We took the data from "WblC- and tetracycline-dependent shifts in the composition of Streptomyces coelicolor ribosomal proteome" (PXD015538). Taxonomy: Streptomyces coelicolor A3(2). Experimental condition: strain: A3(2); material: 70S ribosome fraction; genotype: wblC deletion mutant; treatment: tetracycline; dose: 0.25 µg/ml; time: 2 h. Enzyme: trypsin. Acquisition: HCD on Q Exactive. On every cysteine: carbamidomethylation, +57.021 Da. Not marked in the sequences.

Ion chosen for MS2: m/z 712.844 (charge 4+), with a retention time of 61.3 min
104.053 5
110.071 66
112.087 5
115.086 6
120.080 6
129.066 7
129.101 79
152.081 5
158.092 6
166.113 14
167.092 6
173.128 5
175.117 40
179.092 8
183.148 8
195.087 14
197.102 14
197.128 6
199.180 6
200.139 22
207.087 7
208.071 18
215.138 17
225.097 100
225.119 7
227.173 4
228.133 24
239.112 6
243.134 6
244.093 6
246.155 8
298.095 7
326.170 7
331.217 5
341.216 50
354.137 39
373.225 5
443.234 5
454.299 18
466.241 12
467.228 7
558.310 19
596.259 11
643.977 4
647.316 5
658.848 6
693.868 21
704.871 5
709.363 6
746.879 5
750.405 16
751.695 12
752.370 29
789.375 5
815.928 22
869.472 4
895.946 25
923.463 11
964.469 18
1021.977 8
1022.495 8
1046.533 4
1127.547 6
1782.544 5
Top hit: SHEIEPIDHCMIAAEGVSELGIERR (prob. 99%)
Modifications: only the fixed ones
Chemical formula: C119H194N36O41S2
Explained intensity: 53%
Bonds covered: 13 of 24
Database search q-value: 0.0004
Source protein: Uncharacterized RNA methyltransferase SCO5901 (SCO5901, O54099)
Position in protein: 184-208
Order not shown by the fragments: S1-H2, P6-I7, A13-E15, G16-E23
Ion assignments: 104.053 is imm. M; 110.071 is imm. H; 112.087 is imm. R-NH3; 158.092 is y1-NH3; 166.113 is y2^2; 175.117 is y1; 197.102 is a2; 207.087 is b2-H2O; 215.138 is int EI-CO; 225.097 is b2; 243.134 is int EI; 298.095 is int HC; 326.170 is int PID; 331.217 is y2; 354.137 is b3; 443.234 is y3-NH3; 467.228 is b4; 558.310 is y10^2; 596.259 is b5; 693.868 is y13^2; 750.405 is y14^2; 751.695 is y20^3; 815.928 is y15^2; 895.946 is y16^2; 964.469 is y17^2; 1021.977 is y18^2